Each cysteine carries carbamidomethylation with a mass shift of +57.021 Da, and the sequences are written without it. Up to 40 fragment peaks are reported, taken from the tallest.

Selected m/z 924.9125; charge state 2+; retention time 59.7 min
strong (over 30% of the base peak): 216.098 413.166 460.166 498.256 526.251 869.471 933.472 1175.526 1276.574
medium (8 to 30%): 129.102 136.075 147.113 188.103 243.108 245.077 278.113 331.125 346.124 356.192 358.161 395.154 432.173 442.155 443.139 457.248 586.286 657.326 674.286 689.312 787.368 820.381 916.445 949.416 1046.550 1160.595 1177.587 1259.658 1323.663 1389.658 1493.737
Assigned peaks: 147.113: y1 +K | 457.248: y3 +FY | 586.286: y4 +E | 657.326: y5 +A | 820.381: y6 +Y | 1175.526: y9 +PEE | 1276.574: y10 +T | 1389.658: y11 +I | 216.098: b2 +NT | 331.125: b3 +D | 460.166: b4 +E | 129.102: y1-H2O | 442.155: b4-H2O | 443.139: b4-NH3 | 188.103: a2 | 432.173: a4 | 346.124: internal TDE | 358.161: internal DEI | 136.075: immonium Y
Sequences that fit:
* NTDEITPEEYAEFYK (99%)
Modifications: none
Calculated monoisotopic mass: 1847.8101 Da
Precursor mass error: +0.2 ppm
Share of listed intensity explained: 43%
Backbone bonds with an ion: 10 of 14
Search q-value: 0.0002
Measured neutral mass: 1847.810 Da
Stretches of unproven order: N1-T2, P7-E9, F13-Y14

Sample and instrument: Proteolysis: trypsin. How were the ions fragmented? By HCD.